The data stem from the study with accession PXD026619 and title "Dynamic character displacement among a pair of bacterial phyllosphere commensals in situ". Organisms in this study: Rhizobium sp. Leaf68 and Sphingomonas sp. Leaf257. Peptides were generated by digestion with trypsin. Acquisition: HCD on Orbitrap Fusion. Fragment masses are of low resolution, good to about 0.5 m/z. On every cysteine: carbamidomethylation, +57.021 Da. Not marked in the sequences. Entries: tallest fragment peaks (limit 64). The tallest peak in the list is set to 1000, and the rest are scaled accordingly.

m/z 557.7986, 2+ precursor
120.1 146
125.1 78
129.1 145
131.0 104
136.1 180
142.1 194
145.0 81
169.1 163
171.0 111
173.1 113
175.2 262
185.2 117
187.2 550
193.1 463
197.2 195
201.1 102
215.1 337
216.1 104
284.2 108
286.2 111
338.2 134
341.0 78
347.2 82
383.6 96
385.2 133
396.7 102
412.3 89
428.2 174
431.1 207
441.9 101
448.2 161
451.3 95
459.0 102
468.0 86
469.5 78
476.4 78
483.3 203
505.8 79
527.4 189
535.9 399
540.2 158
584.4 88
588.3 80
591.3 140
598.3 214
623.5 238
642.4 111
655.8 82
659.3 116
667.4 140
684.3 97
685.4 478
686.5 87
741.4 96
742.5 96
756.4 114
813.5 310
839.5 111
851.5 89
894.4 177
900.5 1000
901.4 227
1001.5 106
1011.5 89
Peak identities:
  175.2 y1
  338.2 y2
  451.3 y3
  598.3 y4
  685.4 y5
  756.4 y6
  813.5 y7
  900.5 y8
  1001.5 y9
  215.1 b2
  197.2 b2-H2O
  284.2 b3-H2O
  412.3 b5-H2O
  187.2 a2
  120.1 Imm-F
  136.1 Imm-Y
  686.5 y5 isotope
  901.4 y8 isotope
Match: LTSGASFIYR
Estimated probability: 99%
Modified residues: none; Monoisotopic mass: 1113.5819 Da; Precursor mass error: +0.7 ppm; Share of listed intensity explained: 43%; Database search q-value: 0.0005; Residues whose order the peaks leave open: none